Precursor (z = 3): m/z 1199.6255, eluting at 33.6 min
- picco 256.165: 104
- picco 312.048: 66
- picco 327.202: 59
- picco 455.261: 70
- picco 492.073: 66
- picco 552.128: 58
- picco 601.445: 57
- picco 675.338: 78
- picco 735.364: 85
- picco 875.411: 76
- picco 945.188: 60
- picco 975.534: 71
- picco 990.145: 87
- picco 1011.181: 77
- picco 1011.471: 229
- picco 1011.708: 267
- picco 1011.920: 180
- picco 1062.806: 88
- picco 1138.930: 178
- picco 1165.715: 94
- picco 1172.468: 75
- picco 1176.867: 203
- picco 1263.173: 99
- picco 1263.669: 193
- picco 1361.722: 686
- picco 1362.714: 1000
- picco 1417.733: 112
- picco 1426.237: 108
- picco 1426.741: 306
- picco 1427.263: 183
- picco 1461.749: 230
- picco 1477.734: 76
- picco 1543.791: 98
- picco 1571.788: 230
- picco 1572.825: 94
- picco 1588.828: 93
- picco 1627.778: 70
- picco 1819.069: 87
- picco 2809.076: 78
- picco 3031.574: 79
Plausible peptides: {"ALAAQGYAEPTPVQAAVLAADAADRDLLVSAQTGSGK": "low, 60%"}
Fragment annotation:
y8 735.36
y16 1588.83
y28²⁺ 1361.72
y29²⁺ +E 1426.24
y30²⁺ +A 1461.75
y32²⁺ +GY 1571.79
b3 +ALA 256.17
b4 +A 327.20
b5 +Q 455.26
b7 +GY 675.34
b9 +AE 875.41
y29-NH3²⁺ 1417.73
y29²⁺+i 1426.74

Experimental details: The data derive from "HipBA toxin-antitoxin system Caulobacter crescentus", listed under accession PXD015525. Biological source: Caulobacter vibrioides NA1000. The peptides result from digestion with trypsin. Fragment spectra were generated by HCD and measured on Q Exactive.